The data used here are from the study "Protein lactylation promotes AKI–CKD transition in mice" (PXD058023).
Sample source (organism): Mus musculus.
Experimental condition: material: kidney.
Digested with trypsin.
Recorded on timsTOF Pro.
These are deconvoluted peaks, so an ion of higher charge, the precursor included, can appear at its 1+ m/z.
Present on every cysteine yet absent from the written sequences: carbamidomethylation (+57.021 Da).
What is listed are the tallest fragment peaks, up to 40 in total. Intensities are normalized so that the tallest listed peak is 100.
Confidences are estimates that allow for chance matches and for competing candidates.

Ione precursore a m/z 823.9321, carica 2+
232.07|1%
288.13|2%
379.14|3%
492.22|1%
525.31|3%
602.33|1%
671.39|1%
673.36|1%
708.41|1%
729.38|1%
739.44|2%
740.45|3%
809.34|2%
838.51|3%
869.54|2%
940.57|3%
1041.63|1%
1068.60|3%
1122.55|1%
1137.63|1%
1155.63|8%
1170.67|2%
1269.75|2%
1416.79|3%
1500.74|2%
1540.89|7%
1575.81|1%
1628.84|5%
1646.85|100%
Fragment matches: {"525.31": "y4", "739.44": "y5", "838.51": "y6", "1068.60": "y8", "1155.63": "y9", "708.41": "y11²⁺", "1575.81": "y12", "232.07": "b2", "379.14": "b3", "492.22": "b4", "809.34": "b7", "1122.55": "b9", "1500.74": "b12", "1137.63": "y9-H2O", "1646.85": "parent"}
Best match: ACFLSETVK[hydroxyisobutyryl]HLQK (very likely)
Elemental formula: C73H119N19O22S
Precursor mass error: -0.1 ppm
Bonds covered: 9 of 12
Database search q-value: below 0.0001
Taxon: Mus musculus
Measured neutral mass: 1645.850 Da
Order taken from the database: E6-T7, H10-Q12